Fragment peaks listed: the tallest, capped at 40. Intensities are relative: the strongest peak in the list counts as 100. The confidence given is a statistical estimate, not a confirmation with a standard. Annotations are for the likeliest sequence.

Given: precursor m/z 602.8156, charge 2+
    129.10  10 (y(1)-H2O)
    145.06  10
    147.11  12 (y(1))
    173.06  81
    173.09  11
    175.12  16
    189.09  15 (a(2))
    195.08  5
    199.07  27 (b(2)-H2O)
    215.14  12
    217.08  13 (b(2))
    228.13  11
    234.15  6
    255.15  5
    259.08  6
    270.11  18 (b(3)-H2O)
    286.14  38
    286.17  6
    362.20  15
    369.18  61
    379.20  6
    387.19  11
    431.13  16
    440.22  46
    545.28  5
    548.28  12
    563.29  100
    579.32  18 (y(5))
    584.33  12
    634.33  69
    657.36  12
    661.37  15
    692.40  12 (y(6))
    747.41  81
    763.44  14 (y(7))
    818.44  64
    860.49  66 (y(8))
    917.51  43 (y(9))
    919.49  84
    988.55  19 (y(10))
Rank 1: DTAGPALADFVK
Match confidence: confident
Modified residues: none
Explained intensity: 25%
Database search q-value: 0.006
Protein: Gephyrin (LOC113502955, A0A7E5WIB2)
Organism: Trichoplusia ni
Measured neutral mass: 1203.617 Da

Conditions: Organisms in this study: Spodoptera frugiperda and Trichoplusia ni. Experimental condition: strain: High Five; material: cells; extract: tryptic peptides, high pH reversed-phase prefractionated; method: MaxQuant Andromeda peak list, HCD FTMS. Cleavage enzyme: trypsin. Where isotope peaks gave a fragment's charge, it was converted to its singly charged m/z.